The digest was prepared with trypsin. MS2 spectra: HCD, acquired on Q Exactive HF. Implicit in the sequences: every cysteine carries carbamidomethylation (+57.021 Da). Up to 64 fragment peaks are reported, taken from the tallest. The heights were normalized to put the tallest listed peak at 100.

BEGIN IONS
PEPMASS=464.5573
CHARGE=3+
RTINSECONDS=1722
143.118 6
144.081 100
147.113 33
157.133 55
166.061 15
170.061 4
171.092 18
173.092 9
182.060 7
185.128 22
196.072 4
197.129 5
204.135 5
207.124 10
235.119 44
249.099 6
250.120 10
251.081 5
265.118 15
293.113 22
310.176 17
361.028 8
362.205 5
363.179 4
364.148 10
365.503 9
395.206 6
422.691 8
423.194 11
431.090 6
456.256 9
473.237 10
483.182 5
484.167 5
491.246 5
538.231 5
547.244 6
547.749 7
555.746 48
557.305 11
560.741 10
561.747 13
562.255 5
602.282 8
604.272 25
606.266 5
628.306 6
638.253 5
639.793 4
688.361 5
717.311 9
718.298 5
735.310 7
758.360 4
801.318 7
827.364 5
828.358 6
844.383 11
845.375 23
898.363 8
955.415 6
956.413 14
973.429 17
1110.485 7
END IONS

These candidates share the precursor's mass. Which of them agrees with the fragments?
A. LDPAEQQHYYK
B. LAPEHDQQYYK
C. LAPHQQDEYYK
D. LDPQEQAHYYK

The peptide is LAPHQQDEYYK (C). Looking at matched b and y ions, we get 4 for A, 10 for B, 12 for C and 4 for D.

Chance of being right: 99%
Assigned peaks: 147.113 = y1+; 157.133 = a2+; 185.128 = b2+; 310.176 = y2+; 363.179 = internal-PHQ; 473.237 = y3+; 555.746 = y8++; 602.282 = y4+; 604.272 = y9++; 606.266 = internal-PHQQD; 639.793 = y10++; 717.311 = y5+; 735.310 = internal-PHQQDE; 827.364 = y6-H2O+; 845.375 = y6+; 955.415 = y7-H2O+; 973.429 = y7+; 1110.485 = y8+